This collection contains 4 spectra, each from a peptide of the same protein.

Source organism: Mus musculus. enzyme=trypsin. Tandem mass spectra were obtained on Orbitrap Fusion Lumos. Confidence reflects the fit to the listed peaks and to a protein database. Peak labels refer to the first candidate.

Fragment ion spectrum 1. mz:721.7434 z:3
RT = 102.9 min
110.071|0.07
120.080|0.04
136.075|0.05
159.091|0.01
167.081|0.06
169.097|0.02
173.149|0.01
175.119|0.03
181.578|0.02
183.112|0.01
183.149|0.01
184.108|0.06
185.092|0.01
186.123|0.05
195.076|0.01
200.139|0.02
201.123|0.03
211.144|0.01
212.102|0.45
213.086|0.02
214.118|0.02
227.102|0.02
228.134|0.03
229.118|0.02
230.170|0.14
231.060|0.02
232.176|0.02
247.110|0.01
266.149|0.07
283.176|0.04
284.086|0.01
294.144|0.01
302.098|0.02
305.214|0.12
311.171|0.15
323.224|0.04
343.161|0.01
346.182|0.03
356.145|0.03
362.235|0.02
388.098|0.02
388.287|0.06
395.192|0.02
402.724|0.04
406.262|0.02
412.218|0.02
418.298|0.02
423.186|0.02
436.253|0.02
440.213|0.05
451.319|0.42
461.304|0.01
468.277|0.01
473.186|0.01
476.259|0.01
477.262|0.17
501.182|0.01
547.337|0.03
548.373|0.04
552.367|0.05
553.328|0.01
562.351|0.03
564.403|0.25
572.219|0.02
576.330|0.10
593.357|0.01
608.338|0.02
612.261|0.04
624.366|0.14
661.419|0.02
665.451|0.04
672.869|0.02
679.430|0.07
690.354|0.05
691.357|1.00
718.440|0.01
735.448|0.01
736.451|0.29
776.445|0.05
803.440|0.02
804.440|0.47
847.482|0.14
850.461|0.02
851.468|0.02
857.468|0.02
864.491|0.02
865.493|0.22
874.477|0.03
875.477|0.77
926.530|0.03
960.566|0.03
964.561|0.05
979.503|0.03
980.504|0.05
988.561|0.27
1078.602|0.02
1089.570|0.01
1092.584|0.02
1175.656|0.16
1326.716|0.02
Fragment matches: 183.149 = int(LP-CO), 184.108 = int(PN-CO), 186.123 = int(NV-CO), 201.123 = int(DL-CO), 211.144 = int(LP), 212.102 = int(PN), 214.118 = int(NV), 229.118 = int(DL), 284.086 = int(EGD-H2O), 302.098 = int(EGD), 305.214 = cleaved tag, 311.171 = int(PNV), 343.161 = int(NVE), 362.235 = b_1, 440.213 = int(PNVE), 451.319 = y_1, 477.262 = b_2, 564.403 = y_2, 576.330 = b_3, 612.261 = int(PNVEGD), 661.419 = y_3-H2O, 679.430 = y_3, 691.357 = b_4, 718.440 = y_4-H2O, 736.451 = y_4, 776.445 = a_5, 804.440 = b_5, 847.482 = y_5-H2O, 857.468 = b_6-H2O, 865.493 = y_5, 875.477 = b_6, 960.566 = a_7, 964.561 = y_6, 988.561 = b_7, 1078.602 = y_7, 1175.656 = y_8
Rank 1: [+304.2071]-GDVDLALPNVEGDLK[+304.2071], very high

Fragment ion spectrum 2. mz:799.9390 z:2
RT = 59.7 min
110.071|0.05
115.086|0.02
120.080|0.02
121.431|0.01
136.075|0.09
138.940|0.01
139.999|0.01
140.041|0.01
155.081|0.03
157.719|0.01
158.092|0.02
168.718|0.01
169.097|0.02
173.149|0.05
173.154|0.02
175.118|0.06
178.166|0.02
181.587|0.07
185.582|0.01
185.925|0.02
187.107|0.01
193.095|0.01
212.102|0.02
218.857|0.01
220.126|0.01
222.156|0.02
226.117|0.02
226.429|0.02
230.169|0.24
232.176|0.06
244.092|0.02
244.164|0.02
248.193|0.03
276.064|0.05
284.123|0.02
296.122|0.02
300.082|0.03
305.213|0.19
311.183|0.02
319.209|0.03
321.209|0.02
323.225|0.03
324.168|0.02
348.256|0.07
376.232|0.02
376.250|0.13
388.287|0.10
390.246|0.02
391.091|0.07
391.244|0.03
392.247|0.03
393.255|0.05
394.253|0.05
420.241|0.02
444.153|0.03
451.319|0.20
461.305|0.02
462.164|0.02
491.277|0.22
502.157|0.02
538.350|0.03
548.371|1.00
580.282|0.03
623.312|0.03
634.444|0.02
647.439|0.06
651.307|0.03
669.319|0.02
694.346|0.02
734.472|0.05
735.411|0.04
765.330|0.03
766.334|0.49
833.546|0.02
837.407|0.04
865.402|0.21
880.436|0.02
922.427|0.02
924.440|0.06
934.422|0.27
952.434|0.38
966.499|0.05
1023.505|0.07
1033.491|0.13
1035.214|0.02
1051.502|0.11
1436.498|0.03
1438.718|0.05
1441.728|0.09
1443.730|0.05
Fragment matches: 169.097 = int(VS-H2O), 187.107 = int(VS), 276.064 = int(DC[+57.0215]), 305.213 = cleaved tag, 348.256 = a_1, 376.250 = b_1, 391.091 = int(DC[+57.0215]D), 451.319 = y_1, 462.164 = int(C[+57.0215]DVS), 491.277 = b_2, 548.371 = y_2, 623.312 = a_3, 647.439 = y_3, 651.307 = b_3, 734.472 = y_4, 766.334 = b_4, 833.546 = y_5, 837.407 = a_5, 865.402 = b_5, 924.440 = a_6, 934.422 = b_6-H2O, 952.434 = b_6, 1023.505 = a_7, 1033.491 = b_7-H2O, 1051.502 = b_7
Rank 1: [+304.2071]-ADC[+57.0215]DVSVPK[+304.2071], very high

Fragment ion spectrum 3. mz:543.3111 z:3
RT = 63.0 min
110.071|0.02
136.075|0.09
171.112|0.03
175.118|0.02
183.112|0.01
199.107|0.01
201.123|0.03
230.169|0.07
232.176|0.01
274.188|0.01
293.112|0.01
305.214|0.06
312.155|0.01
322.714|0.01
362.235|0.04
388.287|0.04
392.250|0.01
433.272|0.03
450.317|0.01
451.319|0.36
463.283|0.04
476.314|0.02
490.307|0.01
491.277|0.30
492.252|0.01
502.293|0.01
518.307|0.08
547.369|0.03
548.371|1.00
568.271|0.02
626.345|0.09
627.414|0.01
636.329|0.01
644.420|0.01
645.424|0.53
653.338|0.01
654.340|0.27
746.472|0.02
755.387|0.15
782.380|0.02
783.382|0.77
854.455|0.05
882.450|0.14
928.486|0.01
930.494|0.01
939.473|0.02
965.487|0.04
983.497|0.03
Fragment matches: 136.075 = Y immonium, 171.112 = int(TP-CO), 183.112 = int(VT-H2O), 199.107 = int(TP), 201.123 = int(VT), 293.112 = int(EY), 305.214 = cleaved tag, 362.235 = b_1, 451.319 = y_1, 463.283 = a_2, 491.277 = b_2, 548.371 = y_2, 626.345 = a_3, 627.414 = y_3-H2O, 636.329 = b_3-H2O, 645.424 = y_3, 654.340 = b_3, 746.472 = y_4, 755.387 = a_4, 783.382 = b_4, 854.455 = a_5, 882.450 = b_5, 965.487 = b_6-H2O, 983.497 = b_6
Rank 1: [+304.2071]-GEYEVTPPK[+304.2071], very high

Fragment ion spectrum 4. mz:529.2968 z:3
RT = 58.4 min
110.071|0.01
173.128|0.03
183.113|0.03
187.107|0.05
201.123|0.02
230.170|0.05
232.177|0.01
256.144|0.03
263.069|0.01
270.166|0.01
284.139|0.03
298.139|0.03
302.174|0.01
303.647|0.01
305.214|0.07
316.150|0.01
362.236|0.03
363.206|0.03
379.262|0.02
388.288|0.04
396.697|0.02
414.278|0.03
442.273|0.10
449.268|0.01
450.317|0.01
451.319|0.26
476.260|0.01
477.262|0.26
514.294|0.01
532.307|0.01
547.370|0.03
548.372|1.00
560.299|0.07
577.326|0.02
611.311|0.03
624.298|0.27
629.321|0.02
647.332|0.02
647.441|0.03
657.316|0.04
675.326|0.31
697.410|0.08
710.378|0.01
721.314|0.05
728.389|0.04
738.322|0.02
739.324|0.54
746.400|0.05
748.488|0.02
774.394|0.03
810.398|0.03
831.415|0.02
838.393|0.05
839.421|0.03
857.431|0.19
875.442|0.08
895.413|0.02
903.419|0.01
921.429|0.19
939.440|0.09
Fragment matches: 173.128 = int(VT-CO), 183.113 = int(VT-H2O), 201.123 = int(VT), 263.069 = int(DM[+15.9949]), 298.139 = int(DVT-H2O), 305.214 = cleaved tag, 316.150 = int(DVT), 362.236 = b_1, 449.268 = a_2, 451.319 = y_1, 477.262 = b_2, 548.372 = y_2, 560.299 = b_3-CH4SO, 624.298 = b_3, 647.441 = y_3, 675.326 = b_4-CH4SO, 721.314 = b_4-H2O, 739.324 = b_4, 748.488 = y_4, 774.394 = b_5-CH4SO, 810.398 = a_5, 838.393 = b_5, 875.442 = b_6-CH4SO, 921.429 = b_6-H2O, 939.440 = b_6
Rank 1: [+304.2071]-GDM[+15.9949]DVTVPK[+304.2071], very high

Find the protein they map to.
AHNAK nucleoprotein (Ahnak, E9Q616).